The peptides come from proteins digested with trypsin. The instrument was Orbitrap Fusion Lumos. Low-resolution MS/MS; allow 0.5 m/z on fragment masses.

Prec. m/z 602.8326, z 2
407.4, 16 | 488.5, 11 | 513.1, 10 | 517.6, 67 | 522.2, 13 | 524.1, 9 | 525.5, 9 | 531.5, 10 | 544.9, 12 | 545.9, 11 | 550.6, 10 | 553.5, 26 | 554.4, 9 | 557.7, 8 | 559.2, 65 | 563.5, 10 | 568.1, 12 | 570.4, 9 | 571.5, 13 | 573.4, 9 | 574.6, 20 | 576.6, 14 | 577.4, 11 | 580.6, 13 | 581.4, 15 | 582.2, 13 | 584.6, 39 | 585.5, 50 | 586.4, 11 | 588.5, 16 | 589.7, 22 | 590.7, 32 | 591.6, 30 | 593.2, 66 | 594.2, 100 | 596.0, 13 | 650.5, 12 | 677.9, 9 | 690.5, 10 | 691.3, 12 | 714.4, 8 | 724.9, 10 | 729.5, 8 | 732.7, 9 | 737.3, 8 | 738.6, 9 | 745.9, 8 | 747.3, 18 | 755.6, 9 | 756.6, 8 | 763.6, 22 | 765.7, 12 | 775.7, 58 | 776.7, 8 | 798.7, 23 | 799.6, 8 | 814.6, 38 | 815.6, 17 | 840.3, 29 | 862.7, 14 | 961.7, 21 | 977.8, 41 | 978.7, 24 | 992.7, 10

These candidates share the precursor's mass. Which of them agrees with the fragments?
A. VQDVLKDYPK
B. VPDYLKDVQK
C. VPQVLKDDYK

VQDVLKDYPK, labeled A. The counts of b and y ions that match are 9 for A, 2 for B and 1 for C.

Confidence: 99%
Fragment assignments: {"594.2": "parent-H2O(2+)", "977.8": "y8", "553.5": "y9(2+)", "978.7": "y8 iso1", "798.7": "b7", "763.6": "y6", "961.7": "b8", "407.4": "y3", "862.7": "y7", "650.5": "y5", "799.6": "b7 iso1"}